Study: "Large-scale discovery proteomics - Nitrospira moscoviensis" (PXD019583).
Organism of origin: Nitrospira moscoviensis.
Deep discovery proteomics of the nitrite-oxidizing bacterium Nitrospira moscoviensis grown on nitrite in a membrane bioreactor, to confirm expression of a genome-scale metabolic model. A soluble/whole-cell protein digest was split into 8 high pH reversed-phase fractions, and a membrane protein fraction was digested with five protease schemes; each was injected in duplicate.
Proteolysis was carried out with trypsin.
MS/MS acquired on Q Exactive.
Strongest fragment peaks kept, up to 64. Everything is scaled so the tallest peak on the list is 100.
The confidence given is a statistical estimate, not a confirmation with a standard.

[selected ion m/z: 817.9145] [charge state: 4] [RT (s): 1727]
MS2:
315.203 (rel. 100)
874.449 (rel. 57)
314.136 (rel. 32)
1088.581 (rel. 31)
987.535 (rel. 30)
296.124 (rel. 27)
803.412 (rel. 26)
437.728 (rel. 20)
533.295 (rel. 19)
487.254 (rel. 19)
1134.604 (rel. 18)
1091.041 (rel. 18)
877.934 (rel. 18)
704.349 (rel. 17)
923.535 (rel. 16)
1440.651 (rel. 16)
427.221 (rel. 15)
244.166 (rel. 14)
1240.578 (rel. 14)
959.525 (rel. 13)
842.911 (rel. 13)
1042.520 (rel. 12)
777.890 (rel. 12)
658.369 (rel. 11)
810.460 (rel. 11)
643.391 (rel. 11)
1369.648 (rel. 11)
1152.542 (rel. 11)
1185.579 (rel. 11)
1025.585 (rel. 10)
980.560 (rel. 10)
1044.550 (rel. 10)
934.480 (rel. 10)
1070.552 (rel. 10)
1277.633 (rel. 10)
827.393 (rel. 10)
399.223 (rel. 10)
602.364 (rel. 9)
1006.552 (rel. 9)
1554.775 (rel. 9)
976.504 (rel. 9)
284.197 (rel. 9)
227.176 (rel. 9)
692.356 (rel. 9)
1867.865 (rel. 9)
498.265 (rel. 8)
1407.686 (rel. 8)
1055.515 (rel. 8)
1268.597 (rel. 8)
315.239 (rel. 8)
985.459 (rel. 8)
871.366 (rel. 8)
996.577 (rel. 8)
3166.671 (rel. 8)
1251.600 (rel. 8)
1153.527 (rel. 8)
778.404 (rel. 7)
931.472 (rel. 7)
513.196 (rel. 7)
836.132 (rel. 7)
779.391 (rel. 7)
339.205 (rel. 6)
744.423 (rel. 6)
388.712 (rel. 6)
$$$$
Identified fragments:
315.20	y3 +PAK
487.25	y5 +GD
827.39	y8 +PQD
1185.58	y11 +MAR
1554.78	y15
777.89	y15++
877.93	y17++ +AE
934.48	y18++ +I
1091.04	y21++ +PSE
704.35	b6
803.41	b7 +V
874.45	b8 +A
437.73	b8++
987.54	b9 +L
1088.58	b10 +T
923.54	b9-CH4SO
692.36	b13-H2O++
284.20	internal VAL
296.12	internal PSE-H2O
314.14	internal PSE
399.22	internal LTPS
427.22	internal PSEI
513.20	internal PQDGD
Peptide: M[Oxidation]VVRDSVALTPSEIAEGQALMARPQDGDPAK, fairly confident
Molecular formula: C137H230N40O48S2
Error: +1.9 ppm
Share of listed intensity explained: 56%
Backbone bonds with an ion: 12 of 30
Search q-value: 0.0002
Source protein: Putative Peptidyl-prolyl cis-trans isomerase D (NITMOv2_0866, A0A0K2G8J9)
Protein's organism: Nitrospira moscoviensis
Order not shown by the fragments: M1-S6, P11-E13, A15-E16, G17-L20, M21-R23, P24-D26, G27-D28, P29-K31